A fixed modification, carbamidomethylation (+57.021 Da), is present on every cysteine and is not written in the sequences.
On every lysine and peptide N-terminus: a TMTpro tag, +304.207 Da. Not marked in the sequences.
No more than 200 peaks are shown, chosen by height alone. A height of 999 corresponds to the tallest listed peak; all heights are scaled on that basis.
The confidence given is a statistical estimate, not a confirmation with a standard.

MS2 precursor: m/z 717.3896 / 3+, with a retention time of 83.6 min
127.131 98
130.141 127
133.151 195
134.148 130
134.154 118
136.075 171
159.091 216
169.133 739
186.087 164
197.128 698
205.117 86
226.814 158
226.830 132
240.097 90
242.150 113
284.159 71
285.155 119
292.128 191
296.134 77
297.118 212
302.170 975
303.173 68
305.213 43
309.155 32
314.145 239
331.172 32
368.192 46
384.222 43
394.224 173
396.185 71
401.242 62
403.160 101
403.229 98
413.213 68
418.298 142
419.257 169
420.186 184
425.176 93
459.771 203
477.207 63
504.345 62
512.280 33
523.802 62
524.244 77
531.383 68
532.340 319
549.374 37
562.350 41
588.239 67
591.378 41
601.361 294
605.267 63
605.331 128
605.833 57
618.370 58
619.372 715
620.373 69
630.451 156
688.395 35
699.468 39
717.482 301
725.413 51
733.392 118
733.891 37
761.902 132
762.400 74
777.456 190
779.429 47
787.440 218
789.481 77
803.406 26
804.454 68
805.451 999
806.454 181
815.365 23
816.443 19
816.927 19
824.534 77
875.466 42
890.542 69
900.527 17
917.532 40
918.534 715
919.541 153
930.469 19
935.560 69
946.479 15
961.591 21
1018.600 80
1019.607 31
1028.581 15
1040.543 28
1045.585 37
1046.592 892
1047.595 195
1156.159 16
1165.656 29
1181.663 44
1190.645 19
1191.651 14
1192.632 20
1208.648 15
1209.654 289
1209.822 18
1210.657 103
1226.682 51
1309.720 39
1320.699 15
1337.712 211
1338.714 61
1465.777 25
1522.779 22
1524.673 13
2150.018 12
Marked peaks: y2 205.117; y3 302.170; y4 401.242; b1 419.257; b2 532.340; b3 619.372; b4 805.451; b5 918.534; b6 1046.592; b7 1209.654; b8 1337.712; b9 1465.777; b10 1522.779; y3-H2O 284.159; b3-H2O 601.361; b4-H2O 787.440; b5-H2O 900.527; b6-H2O 1028.581; b7-NH3 1192.632; b8-NH3 1320.699; a2 504.345; a3 591.378; a4 777.456; a5 890.542; a6 1018.600; a7 1181.663; a8 1309.720; int(VP-CO) 169.133; int(QG) 186.087; int(VP) 197.128; int(LQ) 242.150; int(GQV) 285.155; int(QY) 292.128; int(QQG) 314.145; int(GQVV) 384.222; int(QGQV) 413.213; int(QYQ) 420.186; int(YQQG) 477.207; immonium Y 136.075; immonium W 159.091; whole tag 305.213; reporter 127.131; reporter 130.141; reporter 133.151; reporter 134.148; reporter 134.154; y3 iso1 303.173; b3 iso1 620.373; b4 iso1 806.454; b5 iso1 919.541; a6 iso1 1019.607; b6 iso1 1047.595; b7 iso1 1210.657; b8 iso1 1338.714
Candidate: NLSWLQYQQGQVVPVS, secure, 99%
PTMs: only the fixed ones | Elemental formula: C92[13C]7H153N23[15N]2O28 | Theoretical neutral mass: 2149.1492 Da | Precursor error: -1.1 ppm | Explained intensity: 73% | Bond coverage: 13 of 15 | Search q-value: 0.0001 | Neutral mass: 2149.147 Da | Residues whose order the peaks leave open: Q11-V12, V15-S16
Probable co-eluting peptide: MNAIIIDDHPLAIAAIR (3+, m/z 717.75): y8 824.534; y9 961.591; b8 1190.645; y11 1191.651

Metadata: Digestion of the proteins employed trypsin. Instrument | Orbitrap Fusion Lumos.